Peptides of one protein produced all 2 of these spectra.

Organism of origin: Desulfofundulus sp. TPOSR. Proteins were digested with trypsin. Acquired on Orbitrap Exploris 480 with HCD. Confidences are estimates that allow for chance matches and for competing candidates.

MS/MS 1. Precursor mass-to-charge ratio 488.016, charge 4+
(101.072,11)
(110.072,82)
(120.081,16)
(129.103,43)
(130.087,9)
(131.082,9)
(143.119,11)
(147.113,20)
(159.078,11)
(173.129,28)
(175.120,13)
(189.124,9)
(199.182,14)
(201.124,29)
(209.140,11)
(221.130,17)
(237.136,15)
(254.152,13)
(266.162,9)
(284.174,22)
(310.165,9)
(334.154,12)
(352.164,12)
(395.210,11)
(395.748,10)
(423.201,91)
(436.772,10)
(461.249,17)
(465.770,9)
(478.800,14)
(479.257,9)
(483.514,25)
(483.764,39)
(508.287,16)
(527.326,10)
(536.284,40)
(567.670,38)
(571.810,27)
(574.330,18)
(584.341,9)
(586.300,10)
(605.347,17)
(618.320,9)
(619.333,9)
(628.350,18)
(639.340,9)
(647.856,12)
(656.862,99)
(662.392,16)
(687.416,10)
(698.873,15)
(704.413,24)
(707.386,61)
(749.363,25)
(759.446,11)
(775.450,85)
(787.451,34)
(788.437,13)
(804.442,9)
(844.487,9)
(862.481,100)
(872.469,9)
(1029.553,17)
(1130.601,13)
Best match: HVDALTGLNRAEFLQHK
Confidence: almost certain, 99%
Peak identities: 101.072 = imm. Q, 110.072 = imm. H, 120.081 = imm. F, 129.103 = y1-H2O, 130.087 = y1-NH3, 131.082 = int. TG-CO, 147.113 = y1, 159.078 = int. TG, 209.140 = a2, 237.136 = b2, 266.162 = y2-H2O, 284.174 = y2, 310.165 = b6-H2O^2, 334.154 = b3-H2O, 352.164 = b3, 395.210 = y3-NH3, 423.201 = b4, 461.249 = b9^2, 483.514 = prec-H2O^4, 483.764 = prec-NH3^4, 508.287 = y4-NH3, 536.284 = b5, 571.810 = y9^2, 628.350 = y10^2, 639.340 = b12^2, 647.856 = y11-H2O^2, 656.862 = y11^2, 698.873 = y12-NH3^2, 707.386 = y12^2, 872.469 = y7, 1130.601 = b11-H2O

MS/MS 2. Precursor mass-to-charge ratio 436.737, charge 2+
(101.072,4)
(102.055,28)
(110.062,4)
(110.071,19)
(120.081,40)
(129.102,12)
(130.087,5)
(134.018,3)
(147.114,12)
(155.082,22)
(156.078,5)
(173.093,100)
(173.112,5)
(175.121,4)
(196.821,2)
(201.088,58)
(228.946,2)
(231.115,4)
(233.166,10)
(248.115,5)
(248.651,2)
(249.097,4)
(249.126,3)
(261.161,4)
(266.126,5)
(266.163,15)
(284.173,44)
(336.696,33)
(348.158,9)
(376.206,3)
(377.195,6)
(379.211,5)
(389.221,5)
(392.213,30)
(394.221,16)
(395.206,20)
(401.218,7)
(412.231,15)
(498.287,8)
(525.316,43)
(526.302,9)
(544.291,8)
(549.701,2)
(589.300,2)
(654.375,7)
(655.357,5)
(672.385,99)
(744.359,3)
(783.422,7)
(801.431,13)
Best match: AEFLQHK
Confidence: almost certain, 99%
Peak identities: 101.072 = imm. Q, 102.055 = imm. E, 110.071 = imm. H, 120.081 = imm. F, 129.102 = y1-H2O, 130.087 = y1-NH3, 147.114 = y1, 173.093 = a2, 201.088 = b2, 233.166 = int. FL-CO, 261.161 = int. FL, 266.126 = int. QH, 266.163 = y2-H2O, 284.173 = y2, 336.696 = y5^2, 348.158 = b3, 379.211 = int. LQH, 389.221 = int. FLQ, 392.213 = y6-H2O^2, 394.221 = y3-H2O, 395.206 = y3-NH3, 401.218 = y6^2, 412.231 = y3, 525.316 = y4, 589.300 = b5, 655.357 = y5-NH3, 672.385 = y5, 783.422 = y6-H2O, 801.431 = y6

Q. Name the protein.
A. Diguanylate cyclase (GGDEF) domain-containing protein (SAMN02745219_02483, A0A1M6J154, Desulfofundulus thermosubterraneus).

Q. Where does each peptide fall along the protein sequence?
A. HVDALTGLNRAEFLQHK (118-134), AEFLQHK (128-134).

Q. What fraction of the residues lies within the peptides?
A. Covered residues: 17/287 (6%).